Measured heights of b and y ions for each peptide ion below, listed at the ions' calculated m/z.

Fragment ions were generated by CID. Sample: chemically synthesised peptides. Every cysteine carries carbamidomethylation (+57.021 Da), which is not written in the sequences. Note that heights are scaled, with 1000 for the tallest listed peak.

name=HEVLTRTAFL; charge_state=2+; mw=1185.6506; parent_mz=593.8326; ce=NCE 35
Peak m/z	intensity	assignment
267.11	479	b2
279.17	86	y2
304.18	2	y5++
350.21	8	y3
366.18	172	b3
368.71	20	b6++
411.25	11	y7++
419.23	52	b7++
451.26	23	y4
454.75	320	b8++
460.78	6	y8++
479.26	113	b4
525.30	10	y9++
528.29	1000	b9++
580.31	23	b5
607.36	64	y5
708.40	200	y6
736.41	44	b6
821.49	419	y7
837.46	17	b7
908.49	117	b8
920.56	947	y8
1049.60	285	y9
1055.56	21	b9
$$$$

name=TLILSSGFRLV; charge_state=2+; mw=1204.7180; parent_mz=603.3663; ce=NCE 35
Peak m/z	intensity	assignment
215.14	231	b2
231.17	43	y2
296.18	4	y5++
328.22	462	b3
383.22	4	y7++
387.27	107	y3
439.76	22	y8++
441.31	310	b4
488.28	200	b9++
496.30	370	y9++
528.34	337	b5
534.34	108	y4
544.83	546	b10++
552.84	14	y10++
591.36	332	y5
615.37	49	b6
672.39	43	b7
678.39	822	y6
765.43	1000	y7
819.46	57	b8
878.51	551	y8
975.56	179	b9
991.59	269	y9
1088.65	30	b10
$$$$

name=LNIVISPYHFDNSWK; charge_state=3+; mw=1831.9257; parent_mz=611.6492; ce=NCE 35
Peak m/z	intensity	assignment
228.13	187	b2
325.15	2	y5++
333.19	1	y2
341.22	136	b3
420.22	2	y3
440.29	81	b4
467.21	5	y7++
519.29	3	b9++
534.27	7	y4
548.75	7	y8++
553.37	42	b5
592.83	5	b10++
597.27	44	y9++
640.79	312	y10++
649.29	5	y5
697.33	782	y11++
707.36	1	b12++
746.86	1000	y12++
750.88	4	b13++
796.36	10	y6
860.43	88	y14++
900.52	1	b8
933.42	3	y7
1037.58	1	b9
1096.48	1	y8
1193.54	4	y9
1280.57	1	y10
$$$$

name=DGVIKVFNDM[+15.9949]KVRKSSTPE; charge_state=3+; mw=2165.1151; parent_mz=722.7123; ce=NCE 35
Peak m/z	intensity	assignment
245.11	365	y2
257.16	7	b5++
272.12	221	b3
324.66	4	y6++
346.16	43	y3
380.22	4	b7++
385.21	72	b4
433.19	12	y4
437.25	7	b8++
452.25	8	y8++
513.30	36	b5
516.30	56	y9++
520.22	15	y5
589.81	618	y10++
612.37	163	b6
632.32	423	b11++
647.33	62	y11++
648.32	52	y6
681.86	36	b12++
704.35	252	y12++
759.44	85	b7
759.91	85	b13++
777.88	496	y13++
804.42	86	y7
823.96	86	b14++
827.42	1000	y14++
867.47	35	b15++
873.48	112	b8
891.46	975	y15++
903.49	167	y8
910.99	43	b16++
948.01	697	y16++
961.51	850	b17++
988.51	305	b9
997.54	13	y17++
1010.04	78	b18++
1026.05	8	y18++
1031.58	32	y9
1135.55	16	b10
1178.62	37	y10
1263.64	10	b11
1293.65	20	y11
1362.71	6	b12
1554.76	2	y13
1653.83	1	y14
$$$$

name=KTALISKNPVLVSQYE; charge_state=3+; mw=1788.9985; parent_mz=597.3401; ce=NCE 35
Peak m/z	intensity	assignment
230.15	2	b2
264.18	1	b5++
301.19	1	b3
311.12	149	y2
371.74	5	b7++
414.27	8	b4
428.77	11	b8++
439.18	12	y3
477.29	2	b9++
526.21	399	y4
527.36	193	b5
583.37	73	b11++
588.82	11	y10++
614.39	10	b6
625.28	42	y5
632.90	594	b12++
676.42	58	b13++
688.87	2	y12++
738.37	84	y6
740.45	663	b14++
742.48	14	b7
745.42	2	y13++
821.98	1000	b15++
831.46	8	y15++
837.44	4	y7
856.53	2	b8
934.49	9	y8
953.58	4	b9
1048.53	6	y9
1052.65	1	b10
1165.73	1	b11
1176.63	1	y10
1264.80	1	b12
1351.83	1	b13
$$$$

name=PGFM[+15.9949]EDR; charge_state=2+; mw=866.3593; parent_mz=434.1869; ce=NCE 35
Peak m/z	intensity	assignment
155.08	259	b2
175.12	556	y1
283.62	9	y4++
290.15	781	y2
302.15	153	b3
357.15	214	y5++
385.66	55	y6++
419.19	259	y3
449.19	125	b4
566.22	346	y4
578.23	490	b5
693.25	679	b6
713.29	521	y5
770.31	1000	y6
$$$$

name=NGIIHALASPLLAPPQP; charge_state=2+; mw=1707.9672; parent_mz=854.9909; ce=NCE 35
Peak m/z	intensity	assignment
244.13	2	y2
285.16	1	b3
341.18	42	y3
398.24	1	b4
438.23	631	y4
439.25	74	b9++
509.27	88	y5
535.30	8	b5
544.32	2	b11++
600.86	1	b12++
606.34	6	b6
622.36	10	y6
636.38	3	b13++
656.37	2	y13++
684.90	7	b14++
719.42	44	b7
733.43	7	b15++
735.44	2	y7
769.46	5	y15++
790.46	120	b8
797.46	177	b16++
797.97	104	y16++
832.49	149	y8
877.49	139	b9
919.52	95	y9
974.54	4	b10
990.56	26	y10
1087.63	31	b11
1103.65	8	y11
1174.68	2	y12
1200.71	193	b12
1271.75	1000	b13
1311.74	3	y13
1368.80	20	b14
1424.83	2	y14
1465.85	4	b15
1594.93	1	y16
$$$$

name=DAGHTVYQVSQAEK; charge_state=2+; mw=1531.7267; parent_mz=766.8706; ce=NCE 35
Peak m/z	intensity	assignment
244.09	1	b3
276.16	32	y2
347.19	95	y3
381.15	171	b4
395.21	9	y7++
475.25	52	y4
482.20	198	b5
486.23	10	b9++
526.27	4	y9++
562.28	397	y5
576.80	8	y10++
581.27	328	b6
593.78	5	b11++
629.30	55	b12++
645.33	263	y11++
661.35	200	y6
673.84	242	y12++
693.82	35	b13++
709.36	552	y13++
744.33	207	b7
789.41	209	y7
872.39	144	b8
952.47	1000	y8
971.46	284	b9
1051.54	561	y9
1058.49	81	b10
1152.59	705	y10
1186.55	61	b11
1257.59	88	b12
1289.65	13	y11
1346.67	6	y12
1386.63	130	b13
$$$$